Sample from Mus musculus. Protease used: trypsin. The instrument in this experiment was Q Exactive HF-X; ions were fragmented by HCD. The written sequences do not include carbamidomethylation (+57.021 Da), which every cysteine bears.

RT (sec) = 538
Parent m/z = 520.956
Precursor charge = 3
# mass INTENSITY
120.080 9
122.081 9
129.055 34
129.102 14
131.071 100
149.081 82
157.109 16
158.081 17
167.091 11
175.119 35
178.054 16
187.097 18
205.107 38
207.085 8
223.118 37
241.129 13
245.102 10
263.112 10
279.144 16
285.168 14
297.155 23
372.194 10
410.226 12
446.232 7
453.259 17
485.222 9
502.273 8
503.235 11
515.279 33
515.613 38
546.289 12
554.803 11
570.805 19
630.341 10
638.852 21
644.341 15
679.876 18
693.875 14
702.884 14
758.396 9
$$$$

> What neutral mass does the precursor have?
1559.846 Da, obtained as 3 × (m/z − 1.00728).

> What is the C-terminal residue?
That is arginine (R).

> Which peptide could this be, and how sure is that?
#1 RQPAPPREAHFVR | 99%

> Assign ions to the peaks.
y1 175.12 | y6 758.40 | y9++ 554.80 | y11++ 638.85 | y12++ 702.88 | b2 285.17 | b4 453.26 | b9++ 502.27 | b10++ 570.81 | b11++ 644.34 | b12++ 693.88 | y1-H2O 157.11 | y9-NH3++ 546.29 | b6-NH3 630.34 | precursor-NH3+++ 515.28 | internal QPA 297.16 | F immonium 120.08 | precursor-NH3+++ iso1 515.61